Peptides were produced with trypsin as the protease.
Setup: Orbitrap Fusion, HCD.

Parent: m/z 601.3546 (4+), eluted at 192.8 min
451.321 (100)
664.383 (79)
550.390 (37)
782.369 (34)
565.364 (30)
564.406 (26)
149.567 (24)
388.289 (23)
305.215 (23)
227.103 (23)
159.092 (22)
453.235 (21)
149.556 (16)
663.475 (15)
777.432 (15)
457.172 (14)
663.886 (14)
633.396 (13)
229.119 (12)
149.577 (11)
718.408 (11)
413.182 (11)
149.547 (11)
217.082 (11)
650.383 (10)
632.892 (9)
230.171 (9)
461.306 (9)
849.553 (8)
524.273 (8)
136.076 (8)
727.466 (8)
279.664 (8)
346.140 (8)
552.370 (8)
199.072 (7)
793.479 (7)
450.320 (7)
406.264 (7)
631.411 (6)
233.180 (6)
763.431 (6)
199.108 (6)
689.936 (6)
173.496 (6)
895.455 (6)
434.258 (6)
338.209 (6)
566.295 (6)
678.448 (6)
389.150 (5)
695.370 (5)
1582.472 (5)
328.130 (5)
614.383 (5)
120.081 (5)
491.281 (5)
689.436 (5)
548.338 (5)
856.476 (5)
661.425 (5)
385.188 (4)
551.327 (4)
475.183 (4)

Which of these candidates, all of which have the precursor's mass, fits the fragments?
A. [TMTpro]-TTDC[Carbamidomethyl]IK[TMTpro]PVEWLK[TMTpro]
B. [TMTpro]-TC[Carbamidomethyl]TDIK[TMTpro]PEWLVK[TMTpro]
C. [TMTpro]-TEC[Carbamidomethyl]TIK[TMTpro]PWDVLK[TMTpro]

B, which is [TMTpro]-TC[Carbamidomethyl]TDIK[TMTpro]PEWLVK[TMTpro].

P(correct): 99%
Assigned peaks: y1 451.321 | y2 550.390 | y3 663.475 | y4 849.553 | b1 406.264 | b2 566.295 | b4 782.369 | b5 895.455 | b6++ 664.383 | b8++ 777.432 | int(PEW) 413.182 | int(DIK[TMTpro]) 661.425 | imm. W 159.092 | intact tag 305.215